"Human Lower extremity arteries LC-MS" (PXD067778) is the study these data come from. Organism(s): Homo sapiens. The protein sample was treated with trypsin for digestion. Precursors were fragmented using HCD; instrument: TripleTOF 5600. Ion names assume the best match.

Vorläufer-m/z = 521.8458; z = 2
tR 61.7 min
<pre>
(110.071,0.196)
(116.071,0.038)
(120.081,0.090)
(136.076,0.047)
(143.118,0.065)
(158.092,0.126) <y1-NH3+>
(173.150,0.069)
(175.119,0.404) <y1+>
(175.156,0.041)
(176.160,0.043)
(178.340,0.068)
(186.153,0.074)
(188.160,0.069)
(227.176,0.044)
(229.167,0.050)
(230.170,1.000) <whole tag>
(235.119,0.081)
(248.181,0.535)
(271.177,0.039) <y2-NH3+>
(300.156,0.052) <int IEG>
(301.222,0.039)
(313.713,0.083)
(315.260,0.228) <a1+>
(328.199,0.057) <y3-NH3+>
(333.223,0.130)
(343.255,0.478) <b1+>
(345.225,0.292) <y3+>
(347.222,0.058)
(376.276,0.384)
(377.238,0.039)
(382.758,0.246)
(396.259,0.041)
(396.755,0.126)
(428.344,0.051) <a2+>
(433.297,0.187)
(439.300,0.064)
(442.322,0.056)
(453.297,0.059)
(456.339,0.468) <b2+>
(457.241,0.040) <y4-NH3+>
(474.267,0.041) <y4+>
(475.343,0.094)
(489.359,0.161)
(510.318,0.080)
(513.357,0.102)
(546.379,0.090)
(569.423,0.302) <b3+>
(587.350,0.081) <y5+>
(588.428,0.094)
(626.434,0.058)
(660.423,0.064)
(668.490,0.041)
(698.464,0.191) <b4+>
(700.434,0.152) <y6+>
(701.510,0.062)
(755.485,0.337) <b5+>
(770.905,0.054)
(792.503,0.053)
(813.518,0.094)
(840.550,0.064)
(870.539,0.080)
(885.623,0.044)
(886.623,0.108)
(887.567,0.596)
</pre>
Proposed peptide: [TMT6plex]-LIIEGIR
Conf.: very strong, 99%
Next best: nothing close
Molecular formula: C45[13C]4H88N11[15N]O12
Precursor mass error: +2.0 ppm
Intensity explained: 47%
Observed mass: 1041.677 Da
Residues the ladder does not order: none